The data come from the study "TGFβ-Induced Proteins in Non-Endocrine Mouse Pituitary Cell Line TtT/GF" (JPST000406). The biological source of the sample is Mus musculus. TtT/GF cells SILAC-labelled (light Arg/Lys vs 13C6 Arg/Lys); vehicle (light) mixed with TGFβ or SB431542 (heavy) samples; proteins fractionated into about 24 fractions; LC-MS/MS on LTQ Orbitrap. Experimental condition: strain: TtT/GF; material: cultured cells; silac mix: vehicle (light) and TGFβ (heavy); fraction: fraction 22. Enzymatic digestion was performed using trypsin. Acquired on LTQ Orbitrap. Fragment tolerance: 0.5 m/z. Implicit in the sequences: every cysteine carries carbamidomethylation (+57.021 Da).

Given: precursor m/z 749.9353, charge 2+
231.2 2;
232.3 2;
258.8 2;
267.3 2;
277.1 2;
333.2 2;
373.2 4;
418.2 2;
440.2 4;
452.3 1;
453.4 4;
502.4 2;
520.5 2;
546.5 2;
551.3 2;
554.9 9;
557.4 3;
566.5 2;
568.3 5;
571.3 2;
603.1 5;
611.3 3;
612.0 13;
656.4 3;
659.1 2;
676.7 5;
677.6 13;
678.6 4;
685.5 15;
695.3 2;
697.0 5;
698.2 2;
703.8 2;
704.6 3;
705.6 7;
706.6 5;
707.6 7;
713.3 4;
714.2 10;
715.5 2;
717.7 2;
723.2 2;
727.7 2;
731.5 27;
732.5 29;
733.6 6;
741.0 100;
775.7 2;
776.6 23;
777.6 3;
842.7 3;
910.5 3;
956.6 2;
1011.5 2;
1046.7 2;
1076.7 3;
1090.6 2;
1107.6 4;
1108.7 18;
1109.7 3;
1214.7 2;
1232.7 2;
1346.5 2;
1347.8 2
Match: EFNPTK(+6)PLLSVNK(+6) [99%]
Calculated monoisotopic mass: 1497.8594 Da | Intensity explained: 51% | Cleavages seen: 8 of 12 | Source protein: Ataxin-2-like protein (Atxn2l, Q7TQH0) | Protein positions: 668-680 | Species: Mus musculus | Precursor neutral mass: 1497.856 Da
Labelled peaks: 267.3 = y2; 453.4 = y4; 566.5 = y5; 776.6 = y7; 910.5 = y8; 1108.7 = y10; 554.9 = y10(2+); 612.0 = y11(2+); 685.5 = y12(2+); 1232.7 = b11; 373.2 = b3-18; 571.3 = b5-18; 705.6 = b6-18; 741.0 = parent-18(2+); 777.6 = y7 iso1; 1109.7 = y10 iso1